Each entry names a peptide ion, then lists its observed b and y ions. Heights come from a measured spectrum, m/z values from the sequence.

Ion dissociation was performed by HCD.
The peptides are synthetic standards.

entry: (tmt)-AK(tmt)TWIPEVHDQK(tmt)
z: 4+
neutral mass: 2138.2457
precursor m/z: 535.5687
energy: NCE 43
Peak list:
(473.300,999) b4(2+), (529.842,829) b5(2+), (504.334,500) y2,
(619.361,490) y3, (642.889,430) b7(2+), (378.714,330) y4(2+),
(376.276,290) y1, (380.260,220) b3(2+), (756.420,90) y4,
(945.592,50) b4, (1058.676,50) b5, (329.736,40) b2(2+),
(428.248,40) y5(2+), (578.368,40) b6(2+), (692.424,40) b8(2+),
(759.513,40) b3, (301.207,30) b1, (541.296,30) y7(2+),
(545.980,20) b10(3+), (658.465,20) b2, (1081.584,20) y7,
(855.489,10) y5

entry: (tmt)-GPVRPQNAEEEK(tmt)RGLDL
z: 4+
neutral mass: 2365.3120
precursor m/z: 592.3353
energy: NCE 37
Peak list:
(465.800,999) y6(2+), (320.211,874) b4(2+), (589.828,812) b9(2+),
(694.050,812) y16(3+), (598.669,624) b12(3+), (718.870,624) b11(2+),
(654.349,562) b10(2+), (864.460,562) y13(2+), (287.192,500) b1,
(483.313,437) b3, (530.322,437) y7(2+), (594.843,437) y8(2+),
(694.883,375) y10(2+), (751.904,375) y11(2+), (489.788,312) b7(2+),
(247.129,250) y2, (576.642,250) y13(3+), (525.306,187) b8(2+),
(659.364,187) y9(2+), (132.102,125) y1, (384.244,125) b2,
(573.336,125) y5, (669.709,125) b14(3+), (707.404,62) b15(3+),
(815.934,62) y12(2+)

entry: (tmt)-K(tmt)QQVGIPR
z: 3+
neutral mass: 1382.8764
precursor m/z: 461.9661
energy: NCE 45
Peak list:
(175.119,999) y1, (422.276,450) b3(2+), (272.172,290) y2,
(358.247,200) b2(2+), (442.277,180) y4, (500.321,180) b5(2+),
(471.810,120) b4(2+), (294.218,90) b1(2+), (541.346,90) y5,
(669.404,80) y6, (797.463,60) y7, (385.256,40) y3,
(271.176,30) y5(2+), (587.428,30) b1

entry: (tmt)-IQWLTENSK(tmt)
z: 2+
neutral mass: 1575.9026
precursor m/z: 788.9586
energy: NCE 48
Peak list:
(343.254,999) b1, (471.313,999) b2, (376.276,210) y1,
(657.392,210) b3, (463.308,170) y2, (577.351,120) y3,
(770.476,70) b4, (807.441,70) y5, (706.393,60) y4,
(871.524,20) b5, (920.525,20) y6